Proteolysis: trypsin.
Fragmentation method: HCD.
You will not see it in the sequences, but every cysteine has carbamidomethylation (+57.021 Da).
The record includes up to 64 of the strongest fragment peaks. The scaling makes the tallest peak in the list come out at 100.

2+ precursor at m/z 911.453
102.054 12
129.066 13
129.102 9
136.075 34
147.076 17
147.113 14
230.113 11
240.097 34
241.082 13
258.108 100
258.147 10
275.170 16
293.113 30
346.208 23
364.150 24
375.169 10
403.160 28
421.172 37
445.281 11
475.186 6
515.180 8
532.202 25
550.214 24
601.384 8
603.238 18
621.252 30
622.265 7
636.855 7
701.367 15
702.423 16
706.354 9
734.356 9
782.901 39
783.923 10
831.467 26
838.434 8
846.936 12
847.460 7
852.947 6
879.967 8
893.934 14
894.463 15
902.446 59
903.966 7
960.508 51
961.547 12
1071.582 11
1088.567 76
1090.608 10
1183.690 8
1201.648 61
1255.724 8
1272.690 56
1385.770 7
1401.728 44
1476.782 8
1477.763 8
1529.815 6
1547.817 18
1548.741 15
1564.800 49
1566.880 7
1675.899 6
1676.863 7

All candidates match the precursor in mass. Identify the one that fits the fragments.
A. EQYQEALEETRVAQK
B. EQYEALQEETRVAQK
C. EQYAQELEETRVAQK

B, sequence EQYEALQEETRVAQK.

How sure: 0.99
Explained peaks:
147.113  y1
275.170  y2
346.208  y3
445.281  y4
601.384  y5
702.423  y6
831.467  y7
960.508  y8
1088.567  y9
1201.648  y10
1272.690  y11
636.855  y11++
1401.728  y12
701.367  y12++
1564.800  y13
782.901  y13++
846.936  y14++
258.108  b2
421.172  b3
550.214  b4
621.252  b5
129.102  y1-H2O
258.147  y2-NH3
240.097  b2-H2O
241.082  b2-NH3
403.160  b3-H2O
532.202  b4-H2O
603.238  b5-H2O
102.054  a1
230.113  a2
902.446  precursor-H2O++
293.113  int. YE
364.150  int. YEA
136.075  imm(Y)